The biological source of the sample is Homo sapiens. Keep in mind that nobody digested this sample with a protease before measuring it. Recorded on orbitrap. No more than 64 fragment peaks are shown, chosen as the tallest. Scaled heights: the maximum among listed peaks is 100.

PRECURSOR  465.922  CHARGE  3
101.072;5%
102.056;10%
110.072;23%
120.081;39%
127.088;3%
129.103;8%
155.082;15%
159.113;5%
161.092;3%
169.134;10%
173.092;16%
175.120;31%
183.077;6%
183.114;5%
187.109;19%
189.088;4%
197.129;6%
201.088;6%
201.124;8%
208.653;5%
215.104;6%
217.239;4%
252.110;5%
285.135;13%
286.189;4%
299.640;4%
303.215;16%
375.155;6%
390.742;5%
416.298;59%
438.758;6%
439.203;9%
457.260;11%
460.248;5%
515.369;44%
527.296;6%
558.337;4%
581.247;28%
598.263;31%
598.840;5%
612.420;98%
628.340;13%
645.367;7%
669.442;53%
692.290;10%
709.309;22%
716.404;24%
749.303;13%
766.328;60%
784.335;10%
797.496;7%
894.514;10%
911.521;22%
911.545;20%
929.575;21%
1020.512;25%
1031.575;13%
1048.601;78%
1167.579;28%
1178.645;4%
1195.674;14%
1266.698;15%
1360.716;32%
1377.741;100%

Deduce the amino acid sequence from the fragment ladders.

The precursor sits at m/z 465.922 with charge 3+, so the neutral mass is 1394.744 Da.

y ions in order from the C-terminus, measured from water plus a proton (19.018):
y1 175.120: +156.102 = R
y2 303.215: +128.095 = K
y3 416.298: +113.083 = L/I
y4 515.369: +99.071 = V
y5 612.420: +97.051 = P
y6 669.442: +57.022 = G
y7 797.496: +128.054 = Q
y8 911.545: +114.049 = N
y9 1048.601: +137.056 = H
y10 1195.674: +147.073 = F
y11 1266.698: +71.024 = A
Subtracting the last y ion from MH+: 129.05 = E

b ladder as read from the N-terminus, with a proton (1.007) as the base:
b2 201.088: +200.081 = a mass that would fit A + E, or C + P
b? 784.335: +583.247 = an unassigned stretch

Peptide: EAFHNQGPVIKR | calculated mass: 1394.742 Da. The masses do not tell L from I, so that choice is not read from the ladders.

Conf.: 0.99
Ions assigned: y1 +R (175.120) | y2 +K (303.215) | y3 +I (416.298) | y3 2+ (208.653) | y4 +V (515.369) | y5 +P (612.420) | y6 +G (669.442) | y7 +Q (797.496) | y8 +N (911.545) | y9 +H (1048.601) | y10 +F (1195.674) | y11 +A (1266.698) | b2 +EA (201.088) | b7 (784.335) | y2-NH3 (286.189) | y7-NH3 2+ (390.742) | y8-NH3 (894.514) | y9-NH3 (1031.575) | y10-NH3 (1178.645) | b2-H2O (183.077) | b5-H2O (581.247) | b6-H2O (709.309) | b7-H2O (766.328) | a1 (102.056) | a2 (173.092) | prec-NH3 3+ (460.248) | internal GP-CO (127.088) | internal GP (155.082) | internal PV-CO (169.134) | internal PV (197.129) | internal HN (252.110) | internal FH (285.135) | imm Q (101.072) | imm H (110.072) | imm F (120.081)